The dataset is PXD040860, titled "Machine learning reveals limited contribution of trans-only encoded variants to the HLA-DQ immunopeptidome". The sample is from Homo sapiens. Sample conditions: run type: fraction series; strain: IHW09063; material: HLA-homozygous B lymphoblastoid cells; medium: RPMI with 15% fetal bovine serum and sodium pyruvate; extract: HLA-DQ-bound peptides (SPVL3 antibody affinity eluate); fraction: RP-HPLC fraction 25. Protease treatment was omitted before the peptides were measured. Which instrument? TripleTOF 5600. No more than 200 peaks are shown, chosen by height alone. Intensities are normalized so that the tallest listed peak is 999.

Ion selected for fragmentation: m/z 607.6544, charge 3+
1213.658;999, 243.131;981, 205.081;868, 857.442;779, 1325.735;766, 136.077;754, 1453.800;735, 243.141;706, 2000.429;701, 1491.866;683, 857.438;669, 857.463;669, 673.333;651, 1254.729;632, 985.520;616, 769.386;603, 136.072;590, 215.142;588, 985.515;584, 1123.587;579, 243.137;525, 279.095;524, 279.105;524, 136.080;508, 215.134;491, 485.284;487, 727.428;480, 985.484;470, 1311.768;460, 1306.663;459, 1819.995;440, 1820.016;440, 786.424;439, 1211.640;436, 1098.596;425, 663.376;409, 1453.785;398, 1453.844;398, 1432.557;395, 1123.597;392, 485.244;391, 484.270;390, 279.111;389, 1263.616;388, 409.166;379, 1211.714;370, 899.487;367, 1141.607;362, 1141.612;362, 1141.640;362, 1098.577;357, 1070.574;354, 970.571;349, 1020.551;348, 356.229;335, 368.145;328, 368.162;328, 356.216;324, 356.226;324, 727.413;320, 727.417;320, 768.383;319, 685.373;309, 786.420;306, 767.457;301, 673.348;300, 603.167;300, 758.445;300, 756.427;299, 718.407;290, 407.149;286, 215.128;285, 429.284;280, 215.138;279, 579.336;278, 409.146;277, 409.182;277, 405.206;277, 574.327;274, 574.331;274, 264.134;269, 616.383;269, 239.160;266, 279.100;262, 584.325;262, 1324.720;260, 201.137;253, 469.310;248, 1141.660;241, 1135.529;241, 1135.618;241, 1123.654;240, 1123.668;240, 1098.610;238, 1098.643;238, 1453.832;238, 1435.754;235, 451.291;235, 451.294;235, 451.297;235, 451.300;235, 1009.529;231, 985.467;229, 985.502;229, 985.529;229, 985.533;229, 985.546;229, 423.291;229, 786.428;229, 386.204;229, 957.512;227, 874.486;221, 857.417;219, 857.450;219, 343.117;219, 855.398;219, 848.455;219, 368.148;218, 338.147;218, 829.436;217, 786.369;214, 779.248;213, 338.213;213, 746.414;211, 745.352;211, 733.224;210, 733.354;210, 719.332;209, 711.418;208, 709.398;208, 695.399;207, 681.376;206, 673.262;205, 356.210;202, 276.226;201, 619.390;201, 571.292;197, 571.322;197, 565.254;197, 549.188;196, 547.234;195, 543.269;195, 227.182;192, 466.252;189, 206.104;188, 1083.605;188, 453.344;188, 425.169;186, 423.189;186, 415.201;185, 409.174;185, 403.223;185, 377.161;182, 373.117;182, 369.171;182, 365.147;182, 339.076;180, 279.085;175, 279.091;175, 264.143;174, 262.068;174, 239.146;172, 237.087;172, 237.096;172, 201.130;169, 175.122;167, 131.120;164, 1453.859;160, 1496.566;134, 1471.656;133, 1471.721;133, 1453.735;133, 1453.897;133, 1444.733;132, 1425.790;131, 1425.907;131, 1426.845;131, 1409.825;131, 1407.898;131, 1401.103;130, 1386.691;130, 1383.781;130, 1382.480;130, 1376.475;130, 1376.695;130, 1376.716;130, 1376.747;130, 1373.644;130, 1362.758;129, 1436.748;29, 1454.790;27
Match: ELLIQTATRDLAQYDA
Confidence: confident
Could also be: none in contention
PTMs: none; Formula: C79H129N21O28; Precursor mass error: +5.4 ppm; From protein: Nucleobindin-1 (NUCB1, Q02818); Protein's organism: Homo sapiens; Stretches of unproven order: E1-L2, Q5-D10, D15-A16
Fragment ions: 136.077 immonium Y, 205.081 y2, 215.138 a2, 243.131 b2, 338.213 b3-H2O, 356.216 b3, 368.145 y3, 407.149 QYD internal, 451.291 b4-H2O, 469.310 b4, 571.322 b10²⁺, 579.336 b5-H2O, 663.376 b12²⁺, 681.376 b6-NH3, 718.407 b13-H2O²⁺, 727.413 b13²⁺, 733.354 y13²⁺, 857.442 b15-H2O²⁺, 1123.597 b10-H2O, 1141.612 b10, 1254.729 b11, 1325.735 b12, 1425.790 a13, 1435.754 b13-H2O, 1436.748 b13-H2O+i, 1453.800 b13